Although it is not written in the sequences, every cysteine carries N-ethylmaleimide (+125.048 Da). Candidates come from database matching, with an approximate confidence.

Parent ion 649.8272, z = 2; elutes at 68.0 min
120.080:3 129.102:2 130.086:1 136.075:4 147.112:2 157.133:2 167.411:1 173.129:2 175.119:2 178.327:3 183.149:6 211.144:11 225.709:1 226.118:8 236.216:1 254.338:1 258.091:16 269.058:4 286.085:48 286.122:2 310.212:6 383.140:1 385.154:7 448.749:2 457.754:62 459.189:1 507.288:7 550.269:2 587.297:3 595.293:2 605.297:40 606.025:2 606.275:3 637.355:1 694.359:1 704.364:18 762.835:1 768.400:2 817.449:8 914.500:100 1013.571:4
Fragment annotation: 147.112 (y1); 605.297 (y5); 704.364 (y6); 817.449 (y7); 914.500 (y8); 457.754 (y8^2+); 1013.571 (y9); 507.288 (y9^2+); 286.085 (b2); 385.154 (b3); 595.293 (b5); 694.359 (b6); 129.102 (y1-18); 130.086 (y1-17); 448.749 (y8-18^2+); 258.091 (a2); 183.149 (int PL-28); 211.144 (int PL); 310.212 (int VPL); 459.189 (int PETM); 637.355 (int PLVPET)
Peptide matches: {"GCVPLVPETMK": "confident"}
Monoisotopic mass: 1297.6410 Da
Matched intensity: 88%
Specificity: one end was not made by the enzyme
Stretches of unproven order: G1-C2, P7-M10

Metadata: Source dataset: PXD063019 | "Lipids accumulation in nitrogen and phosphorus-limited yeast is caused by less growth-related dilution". Organisms in this study: Yarrowia lipolytica and Rhodotorula toruloides. Conditions of this sample: strain: IFO0880; material: cells; method: label-free data-dependent acquisition, Orbitrap Fusion Lumos. enzyme=trypsin. These are HCD spectra.